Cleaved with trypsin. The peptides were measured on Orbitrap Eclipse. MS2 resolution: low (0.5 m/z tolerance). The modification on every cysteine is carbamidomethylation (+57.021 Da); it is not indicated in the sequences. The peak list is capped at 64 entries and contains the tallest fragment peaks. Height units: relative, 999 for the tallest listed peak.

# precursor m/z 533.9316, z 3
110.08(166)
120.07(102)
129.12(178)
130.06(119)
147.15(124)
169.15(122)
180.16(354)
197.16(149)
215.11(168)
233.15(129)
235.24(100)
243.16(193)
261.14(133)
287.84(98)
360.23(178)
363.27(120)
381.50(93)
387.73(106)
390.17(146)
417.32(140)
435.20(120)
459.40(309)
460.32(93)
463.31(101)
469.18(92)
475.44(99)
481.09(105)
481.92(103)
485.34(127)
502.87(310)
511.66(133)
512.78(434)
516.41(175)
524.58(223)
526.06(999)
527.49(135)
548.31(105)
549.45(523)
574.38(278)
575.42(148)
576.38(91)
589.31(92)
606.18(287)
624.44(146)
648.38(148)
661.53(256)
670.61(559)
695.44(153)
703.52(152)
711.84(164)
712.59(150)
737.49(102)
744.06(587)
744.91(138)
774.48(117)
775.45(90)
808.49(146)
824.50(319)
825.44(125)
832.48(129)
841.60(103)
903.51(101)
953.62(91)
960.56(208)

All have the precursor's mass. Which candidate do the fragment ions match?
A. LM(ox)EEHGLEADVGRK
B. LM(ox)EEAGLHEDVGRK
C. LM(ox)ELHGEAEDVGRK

LM(ox)ELHGEAEDVGRK, option C. b and y ion matches: 13 for A, 13 for B and 19 for C.

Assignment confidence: confident
Peak identities: 744.06 (y13++), 670.61 (y12++), 549.45 (y10++), 459.40 (y4), 606.18 (y11++), 574.38 (y5), 960.56 (y9), 243.16 (b2-H2O), 129.12 (y1-H2O), 360.23 (y3), 110.08 (imm(H)), 703.52 (y6), 390.17 (b3), 261.14 (b2), 233.15 (a2), 485.34 (b4-H2O or b13+++), 147.15 (y1), 774.48 (y7), 387.73 (y7++), 481.09 (y9++), 903.51 (y8), 287.84 (y5++), 460.32 (y4 iso1)